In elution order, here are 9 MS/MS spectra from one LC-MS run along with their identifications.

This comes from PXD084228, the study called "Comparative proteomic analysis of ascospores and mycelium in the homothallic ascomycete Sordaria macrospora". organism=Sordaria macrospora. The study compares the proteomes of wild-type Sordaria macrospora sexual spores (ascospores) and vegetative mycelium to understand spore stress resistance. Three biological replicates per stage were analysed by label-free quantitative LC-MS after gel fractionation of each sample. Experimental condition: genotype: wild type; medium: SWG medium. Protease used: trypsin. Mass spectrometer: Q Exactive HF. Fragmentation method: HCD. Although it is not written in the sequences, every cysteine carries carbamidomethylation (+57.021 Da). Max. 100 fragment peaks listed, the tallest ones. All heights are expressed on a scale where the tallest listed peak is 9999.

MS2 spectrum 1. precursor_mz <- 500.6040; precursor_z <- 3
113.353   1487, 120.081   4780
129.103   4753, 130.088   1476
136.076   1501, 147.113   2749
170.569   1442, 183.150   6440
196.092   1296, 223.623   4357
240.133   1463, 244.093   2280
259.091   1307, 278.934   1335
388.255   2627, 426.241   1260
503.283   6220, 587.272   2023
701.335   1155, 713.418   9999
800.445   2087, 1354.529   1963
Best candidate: KAEEELSPIDGALK (probable)
Marked peaks: y1-H2O at 129.10, y1-NH3 at 130.09, y1 at 147.11, internal DGA at 244.09, internal EE at 259.09, y4 at 388.26, y5 at 503.28, b5 at 587.27, y7 at 713.42, y8 at 800.45

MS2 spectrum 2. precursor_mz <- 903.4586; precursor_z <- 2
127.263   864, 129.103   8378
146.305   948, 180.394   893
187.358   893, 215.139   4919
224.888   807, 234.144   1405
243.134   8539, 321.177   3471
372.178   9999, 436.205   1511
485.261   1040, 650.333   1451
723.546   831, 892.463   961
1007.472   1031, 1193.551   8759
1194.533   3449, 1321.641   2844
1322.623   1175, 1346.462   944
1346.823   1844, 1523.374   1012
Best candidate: LEELKGEDIETLDSSK (secure)
Marked peaks: y1-H2O at 129.10, a2 at 215.14, y2 at 234.14, b2 at 243.13, y3 at 321.18, b3 at 372.18, y4 at 436.21, b4 at 485.26, y6 at 650.33, y8 at 892.46, y9 at 1007.47, y11 at 1193.55, y12 at 1321.64

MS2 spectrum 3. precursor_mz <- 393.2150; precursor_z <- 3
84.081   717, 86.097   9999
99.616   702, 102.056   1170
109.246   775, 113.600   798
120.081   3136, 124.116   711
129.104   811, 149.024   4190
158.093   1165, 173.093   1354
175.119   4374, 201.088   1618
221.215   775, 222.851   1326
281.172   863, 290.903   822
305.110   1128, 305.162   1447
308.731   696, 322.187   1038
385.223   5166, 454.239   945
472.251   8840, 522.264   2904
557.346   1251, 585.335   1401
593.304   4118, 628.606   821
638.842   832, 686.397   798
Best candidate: RLDSIAEAFR (secure)
Marked peaks: imm L/I at 86.10, imm E at 102.06, imm F at 120.08, y1-NH3 at 158.09, internal AE-CO at 173.09, y1 at 175.12, internal AE at 201.09, y2-NH3 at 305.16, y2 at 322.19, b3 at 385.22, b4-H2O at 454.24, b4 at 472.25, y4 at 522.26, b5 at 585.34, y5 at 593.30

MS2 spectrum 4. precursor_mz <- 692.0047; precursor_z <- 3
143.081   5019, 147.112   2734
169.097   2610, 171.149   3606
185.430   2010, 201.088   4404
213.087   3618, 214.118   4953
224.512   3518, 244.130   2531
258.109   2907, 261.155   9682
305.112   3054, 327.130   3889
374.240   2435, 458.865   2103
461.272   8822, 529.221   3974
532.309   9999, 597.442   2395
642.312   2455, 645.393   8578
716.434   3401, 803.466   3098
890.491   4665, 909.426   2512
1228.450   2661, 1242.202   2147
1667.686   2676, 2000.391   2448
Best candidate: AAAEGEIEPDNSSSALASINK (secure)
Marked peaks: b2 at 143.08, y1 at 147.11, internal AE at 201.09, internal PD at 213.09, b3 at 214.12, y2-NH3 at 244.13, internal AEG at 258.11, y2 at 261.16, internal PDN at 327.13, y3 at 374.24, y4 at 461.27, b6 at 529.22, y5 at 532.31, b7 at 642.31, y6 at 645.39, y7 at 716.43, y8 at 803.47, y9 at 890.49

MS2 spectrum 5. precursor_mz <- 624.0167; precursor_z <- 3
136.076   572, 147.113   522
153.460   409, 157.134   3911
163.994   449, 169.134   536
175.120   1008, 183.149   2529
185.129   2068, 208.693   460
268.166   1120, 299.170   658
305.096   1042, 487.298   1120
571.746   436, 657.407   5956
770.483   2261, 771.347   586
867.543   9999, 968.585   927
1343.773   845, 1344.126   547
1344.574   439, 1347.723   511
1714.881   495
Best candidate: ALTASSEELTPLGLQLAR (probable)
Marked peaks: a2 at 157.13, y1 at 175.12, b2 at 185.13, b3-H2O at 268.17, internal GLQ at 299.17, y4 at 487.30, y6 at 657.41, y7 at 770.48, b8-H2O at 771.35, y8 at 867.54, y9 at 968.59

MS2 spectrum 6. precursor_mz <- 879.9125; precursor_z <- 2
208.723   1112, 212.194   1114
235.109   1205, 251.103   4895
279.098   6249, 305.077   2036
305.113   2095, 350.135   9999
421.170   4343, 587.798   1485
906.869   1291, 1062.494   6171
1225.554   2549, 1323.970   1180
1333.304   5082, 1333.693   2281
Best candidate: DYAALYPDWQQFNK (probable)
Marked peaks: internal YA at 235.11, a2 at 251.10, b2 at 279.10, b3 at 350.14, b4 at 421.17, y8 at 1062.49, y9 at 1225.55

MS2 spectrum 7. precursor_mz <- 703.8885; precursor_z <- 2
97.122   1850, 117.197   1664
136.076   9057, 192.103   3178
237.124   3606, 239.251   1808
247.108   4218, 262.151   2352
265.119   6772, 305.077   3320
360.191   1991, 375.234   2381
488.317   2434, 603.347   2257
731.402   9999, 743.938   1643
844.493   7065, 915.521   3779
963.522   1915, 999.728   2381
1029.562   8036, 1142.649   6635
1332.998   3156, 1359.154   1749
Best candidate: YTLNALQDILSR (secure)
Marked peaks: imm Y at 136.08, a2 at 237.12, b2-H2O at 247.11, y2 at 262.15, b2 at 265.12, b3-H2O at 360.19, y3 at 375.23, y4 at 488.32, y5 at 603.35, y6 at 731.40, y7 at 844.49, y8 at 915.52, y9 at 1029.56, y10 at 1142.65

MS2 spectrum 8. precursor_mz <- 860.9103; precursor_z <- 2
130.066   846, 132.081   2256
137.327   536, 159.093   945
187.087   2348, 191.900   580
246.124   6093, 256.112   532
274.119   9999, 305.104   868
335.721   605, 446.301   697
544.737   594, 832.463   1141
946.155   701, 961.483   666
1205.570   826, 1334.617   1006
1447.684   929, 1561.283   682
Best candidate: SWLEDEEAWETVVK (probable)
Marked peaks: imm W at 159.09, a2 at 246.12, b2-H2O at 256.11, b2 at 274.12, y4 at 446.30, y7 at 832.46, y8 at 961.48, y10 at 1205.57, y11 at 1334.62, y12 at 1447.68

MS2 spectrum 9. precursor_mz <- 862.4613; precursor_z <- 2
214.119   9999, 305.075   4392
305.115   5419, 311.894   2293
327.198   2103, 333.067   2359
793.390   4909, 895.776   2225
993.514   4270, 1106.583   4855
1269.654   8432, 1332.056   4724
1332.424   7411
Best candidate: VNLQYLTVGDFLWR (probable)
Marked peaks: b2 at 214.12, b3 at 327.20, y6 at 793.39, y8 at 993.51, y9 at 1106.58, y10 at 1269.65